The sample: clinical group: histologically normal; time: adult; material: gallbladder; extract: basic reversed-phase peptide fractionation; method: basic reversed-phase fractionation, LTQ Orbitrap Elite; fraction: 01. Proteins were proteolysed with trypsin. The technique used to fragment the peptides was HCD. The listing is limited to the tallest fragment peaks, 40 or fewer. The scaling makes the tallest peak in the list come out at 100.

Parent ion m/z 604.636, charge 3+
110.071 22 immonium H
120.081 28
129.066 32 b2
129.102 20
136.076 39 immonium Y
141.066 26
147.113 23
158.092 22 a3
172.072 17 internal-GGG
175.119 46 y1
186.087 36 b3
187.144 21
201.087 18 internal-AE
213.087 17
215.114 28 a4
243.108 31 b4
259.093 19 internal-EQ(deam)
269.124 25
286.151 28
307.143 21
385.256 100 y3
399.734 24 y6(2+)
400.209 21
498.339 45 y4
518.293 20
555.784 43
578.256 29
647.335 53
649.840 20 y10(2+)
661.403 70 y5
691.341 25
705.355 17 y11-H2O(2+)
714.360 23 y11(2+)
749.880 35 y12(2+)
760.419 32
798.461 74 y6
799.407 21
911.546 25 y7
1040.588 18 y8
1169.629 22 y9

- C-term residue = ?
  Arginine [R].

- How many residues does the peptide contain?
  A total of 17 residues.

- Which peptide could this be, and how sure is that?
  AGGGAAEQ(deam)EELHYIPIR
Estimated probability: 0.99